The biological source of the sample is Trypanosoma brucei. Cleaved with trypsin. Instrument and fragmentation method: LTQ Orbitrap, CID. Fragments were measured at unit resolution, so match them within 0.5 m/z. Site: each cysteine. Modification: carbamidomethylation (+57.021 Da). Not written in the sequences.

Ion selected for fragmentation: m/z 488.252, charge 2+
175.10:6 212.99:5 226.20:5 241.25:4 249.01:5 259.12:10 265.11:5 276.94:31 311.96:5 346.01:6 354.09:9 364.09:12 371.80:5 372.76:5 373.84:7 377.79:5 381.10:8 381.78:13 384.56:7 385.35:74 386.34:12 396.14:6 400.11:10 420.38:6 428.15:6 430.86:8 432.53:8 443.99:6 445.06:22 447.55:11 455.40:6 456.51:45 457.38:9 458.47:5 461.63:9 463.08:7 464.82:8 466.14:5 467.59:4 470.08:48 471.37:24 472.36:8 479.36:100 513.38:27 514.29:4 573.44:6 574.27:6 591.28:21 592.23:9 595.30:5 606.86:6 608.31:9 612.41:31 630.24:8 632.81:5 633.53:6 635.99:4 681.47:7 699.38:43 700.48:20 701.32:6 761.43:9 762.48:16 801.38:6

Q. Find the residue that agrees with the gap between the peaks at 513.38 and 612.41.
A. The peaks are 99.03 apart, matching valine (V) with residue mass 99.07.

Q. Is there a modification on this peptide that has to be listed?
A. Yes (oxidation on M1).

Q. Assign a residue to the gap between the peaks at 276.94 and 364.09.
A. They sit 87.15 apart, and that matches serine (S) (residue mass 87.03).

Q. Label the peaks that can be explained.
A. 175.10 y1 | 385.35 y3 | 513.38 y4 | 612.41 y5 | 699.38 y6 | 276.94 b2 | 364.09 b3 | 463.08 b4 | 591.28 b5 | 801.38 b7 | 595.30 y5-NH3 | 681.47 y6-H2O | 259.12 b2-H2O | 346.01 b3-H2O | 445.06 b4-H2O | 479.36 parent-H2O++ | 386.34 y3 iso1 | 514.29 y4 iso1 | 592.23 b5 iso1 | 700.48 y6 iso1

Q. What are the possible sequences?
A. M[Oxidation]ESVQPLR
Conf.: confident

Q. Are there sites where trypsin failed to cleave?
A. No missed cleavages.